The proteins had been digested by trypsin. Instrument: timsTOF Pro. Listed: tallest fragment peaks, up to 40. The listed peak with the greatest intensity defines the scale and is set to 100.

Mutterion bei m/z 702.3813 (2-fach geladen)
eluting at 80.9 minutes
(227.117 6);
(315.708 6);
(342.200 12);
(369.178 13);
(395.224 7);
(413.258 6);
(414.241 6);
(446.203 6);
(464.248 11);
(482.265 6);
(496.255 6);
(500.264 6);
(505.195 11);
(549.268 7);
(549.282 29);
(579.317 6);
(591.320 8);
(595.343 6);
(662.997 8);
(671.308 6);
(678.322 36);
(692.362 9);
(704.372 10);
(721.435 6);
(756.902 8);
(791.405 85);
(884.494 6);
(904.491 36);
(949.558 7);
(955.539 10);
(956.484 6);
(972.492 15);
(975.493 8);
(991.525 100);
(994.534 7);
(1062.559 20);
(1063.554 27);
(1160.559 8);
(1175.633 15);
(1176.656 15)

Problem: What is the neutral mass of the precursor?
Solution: Neutral mass = 2 × (m/z − 1.00728) = 1402.748 Da.

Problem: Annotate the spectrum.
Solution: 549.282 y4; 678.322 y5 +E; 791.405 y6 +L; 904.491 y7 +I; 991.525 y8 +S; 496.255 y8++; 1062.559 y9 +A; 1175.633 y10 +L; 342.200 b3 +EVL; 500.264 b5 +AS; 579.317 y10-H2O++; 395.224 b4-H2O; 482.265 b5-H2O; 595.343 b6-H2O; 1063.554 y9 iso1

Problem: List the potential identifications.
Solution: EVLASILESTWR
Probability: 99%

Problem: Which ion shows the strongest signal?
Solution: The m/z 991.525 peak is y8, meaning the last 8 residues (SILESTWR), charge 1+.

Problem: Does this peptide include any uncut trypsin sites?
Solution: No missed sites.

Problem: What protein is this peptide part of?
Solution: Glycosyltransferase family 28 N-terminal domain-containing protein (EDS130_LOCUS1760, A0A813NLA1, Adineta ricciae), residues 98 to 109 (shared; other genes: 1).